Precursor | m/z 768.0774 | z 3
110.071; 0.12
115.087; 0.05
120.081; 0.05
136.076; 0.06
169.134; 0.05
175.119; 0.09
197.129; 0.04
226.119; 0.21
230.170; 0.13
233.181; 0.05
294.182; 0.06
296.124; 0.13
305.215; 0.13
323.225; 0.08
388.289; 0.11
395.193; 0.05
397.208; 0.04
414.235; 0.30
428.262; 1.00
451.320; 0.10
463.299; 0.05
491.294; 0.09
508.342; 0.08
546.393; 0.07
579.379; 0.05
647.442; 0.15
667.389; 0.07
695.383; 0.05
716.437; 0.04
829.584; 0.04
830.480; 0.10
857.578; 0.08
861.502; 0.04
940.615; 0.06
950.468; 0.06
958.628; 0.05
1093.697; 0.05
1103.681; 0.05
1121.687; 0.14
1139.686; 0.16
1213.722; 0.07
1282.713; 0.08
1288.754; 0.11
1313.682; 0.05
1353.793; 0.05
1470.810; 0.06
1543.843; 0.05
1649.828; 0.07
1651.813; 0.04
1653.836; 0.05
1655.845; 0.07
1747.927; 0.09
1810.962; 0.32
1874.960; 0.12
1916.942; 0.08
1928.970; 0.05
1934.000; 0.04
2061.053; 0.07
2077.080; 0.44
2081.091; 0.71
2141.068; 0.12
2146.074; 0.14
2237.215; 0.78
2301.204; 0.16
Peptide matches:
#1 (tmtpro)-WGFGM(ox)DEALK(tmtpro)DPVGR (0.90)
Modifications: a TMTpro tag on the N-terminus, oxidation on M5 and a TMTpro tag on K10; Formula: C91[13C]14H162N22[15N]4O29S; Precursor mass error: +1.3 ppm; Matched intensity: 28%; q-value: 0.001; Protein match: Regulator of G-protein signaling 7 (Rgs7, P49803); Taxon: Rattus norvegicus; Observed mass: 2301.210 Da; Residues the ladder does not order: G2-F3, G4-D6, E7-D11, P12-G14
Matched peaks: 428.262 y4, 1810.962 b11-CH4SO, 305.215 whole tag, 1874.960 b11, 1288.754 y9, 491.294 b1, 175.119 y1, 1747.927 y14-CH4SO, 667.389 a3, 950.468 b6-CH4SO, 463.299 a1, 120.081 imm(F), 1543.843 y12-CH4SO, 695.383 b3

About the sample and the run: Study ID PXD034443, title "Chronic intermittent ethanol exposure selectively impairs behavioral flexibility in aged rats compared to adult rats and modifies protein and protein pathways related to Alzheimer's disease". Derived from Rattus norvegicus. Digestion enzyme: trypsin. Spectra from Q Exactive HF.